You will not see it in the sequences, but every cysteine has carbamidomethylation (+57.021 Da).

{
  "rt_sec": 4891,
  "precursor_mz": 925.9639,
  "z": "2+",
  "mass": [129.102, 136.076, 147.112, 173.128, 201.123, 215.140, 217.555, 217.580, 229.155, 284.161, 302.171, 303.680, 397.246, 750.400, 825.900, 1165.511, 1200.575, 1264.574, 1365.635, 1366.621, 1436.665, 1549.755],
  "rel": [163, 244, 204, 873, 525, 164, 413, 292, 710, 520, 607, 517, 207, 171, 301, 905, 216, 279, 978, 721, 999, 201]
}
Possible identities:
* TVTLATVGTTNPFSYEK + a sodium ion in place of a proton (+21.982 Da) (site open) 0.40
Fragment matches:
1436.665: y13
1365.635: y12
1165.511: y10
173.128: a2
302.171: b3
201.123: b2
284.161: b3-H2O
825.900: y15^2
1264.574: y11
136.076: imm Y
397.246: b4-H2O
147.112: y1
1549.755: y14
215.140: int. TL
129.102: y1-H2O

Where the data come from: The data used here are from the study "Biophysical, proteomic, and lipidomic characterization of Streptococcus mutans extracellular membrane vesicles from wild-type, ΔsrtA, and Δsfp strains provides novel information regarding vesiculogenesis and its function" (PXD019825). In terms of species, the sample is from Streptococcus mutans serotype C. Sample details: material: cytoplasmic membrane; medium: Terleckyj defined medium; genotype: wild type. Proteins were digested with trypsin. What were the spectra measured on? Q Exactive HF.